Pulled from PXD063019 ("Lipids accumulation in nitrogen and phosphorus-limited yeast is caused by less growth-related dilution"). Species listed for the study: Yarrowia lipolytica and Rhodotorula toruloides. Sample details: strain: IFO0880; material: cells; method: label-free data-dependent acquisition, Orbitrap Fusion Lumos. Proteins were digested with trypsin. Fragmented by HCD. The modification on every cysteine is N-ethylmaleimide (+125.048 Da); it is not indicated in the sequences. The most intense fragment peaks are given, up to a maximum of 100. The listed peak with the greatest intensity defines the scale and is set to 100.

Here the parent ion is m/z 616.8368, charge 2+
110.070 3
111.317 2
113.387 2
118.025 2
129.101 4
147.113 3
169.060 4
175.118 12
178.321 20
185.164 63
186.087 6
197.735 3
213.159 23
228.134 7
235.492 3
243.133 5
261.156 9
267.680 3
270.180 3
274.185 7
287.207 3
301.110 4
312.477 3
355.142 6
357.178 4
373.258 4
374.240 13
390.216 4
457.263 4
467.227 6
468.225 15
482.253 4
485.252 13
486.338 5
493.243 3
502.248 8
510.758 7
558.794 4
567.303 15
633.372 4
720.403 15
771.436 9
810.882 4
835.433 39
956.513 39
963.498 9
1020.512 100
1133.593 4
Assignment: VLGQDSM(ox)LVVR
How sure: high
Not ruled out: none
PTMs: oxidation on M7
Monoisotopic mass: 1231.6595 Da
Precursor error: -0.3 ppm
Explained intensity: 71%
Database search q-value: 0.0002
Precursor neutral mass: 1231.659 Da
Peak identities:
175.118 → y1
274.185 → y2
373.258 → y3
486.338 → y4
633.372 → y5
720.403 → y6
835.433 → y7
963.498 → y8
482.253 → y8^2
1020.512 → y9
510.758 → y9^2
1133.593 → y10
567.303 → y10^2
213.159 → b2
270.180 → b3
771.436 → y7-CH4SO
956.513 → y9-CH4SO
502.248 → y9-NH3^2
558.794 → y10-NH3^2
185.164 → a2
186.087 → GQ internal